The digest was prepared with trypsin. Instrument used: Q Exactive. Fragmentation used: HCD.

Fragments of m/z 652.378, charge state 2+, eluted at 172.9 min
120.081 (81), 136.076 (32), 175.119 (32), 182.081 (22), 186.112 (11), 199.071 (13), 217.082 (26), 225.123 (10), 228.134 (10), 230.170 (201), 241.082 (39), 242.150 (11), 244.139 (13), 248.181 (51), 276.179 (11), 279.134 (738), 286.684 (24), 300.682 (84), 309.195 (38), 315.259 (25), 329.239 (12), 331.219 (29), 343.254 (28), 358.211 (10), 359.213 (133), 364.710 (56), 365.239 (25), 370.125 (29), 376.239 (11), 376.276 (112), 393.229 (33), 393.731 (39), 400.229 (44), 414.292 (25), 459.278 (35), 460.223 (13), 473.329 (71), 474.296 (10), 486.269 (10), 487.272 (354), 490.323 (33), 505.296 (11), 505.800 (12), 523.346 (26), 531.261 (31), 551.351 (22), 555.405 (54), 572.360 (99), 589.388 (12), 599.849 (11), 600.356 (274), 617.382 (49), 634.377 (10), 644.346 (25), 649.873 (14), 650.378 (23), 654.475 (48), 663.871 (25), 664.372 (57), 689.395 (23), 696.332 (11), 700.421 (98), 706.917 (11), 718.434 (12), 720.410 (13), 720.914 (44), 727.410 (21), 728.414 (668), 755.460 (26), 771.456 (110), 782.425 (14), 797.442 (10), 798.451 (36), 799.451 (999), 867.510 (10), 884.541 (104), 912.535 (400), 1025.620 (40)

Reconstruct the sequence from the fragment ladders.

The precursor at m/z 652.378 with charge 2+ has a neutral mass of 1302.741 Da.

Here is the b series, read from the N-terminus and starting from a proton (1.007):
b1 359.213: +358.206 = E with the terminal +229.16
b2 487.272: +128.059 = Q
b3 600.356: +113.084 = L/I
b4 728.414: +128.058 = Q
b5 799.451: +71.037 = A
b6 912.535: +113.084 = L/I
b7 1025.620: +113.085 = L/I
Taking water and the last b ion from MH+ leaves 260.12 = a mass that would fit L/I + M(+15.99), or P + Y

Partial sequence: [TMT6plex]-EQLQALL(260.12 Da). I and L are not distinguished.

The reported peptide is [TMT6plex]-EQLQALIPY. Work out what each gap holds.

260.12 = PY (calculated 260.116)
Calculated mass 1302.739 Da; observed 1302.741 Da.

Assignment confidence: near certain
Assigned peaks:
* 136.08 = imm. Y
* 182.08 = y1
* 230.17 = cleaved tag
* 242.15 = internal-QL
* 279.13 = y2
* 331.22 = a1
* 359.21 = b1
* 459.28 = a2
* 487.27 = b2
* 572.36 = a3
* 600.36 = b3
* 700.42 = a4
* 728.41 = b4
* 771.46 = a5
* 782.43 = b5-NH3
* 799.45 = b5
* 884.54 = a6
* 912.54 = b6
* 1025.62 = b7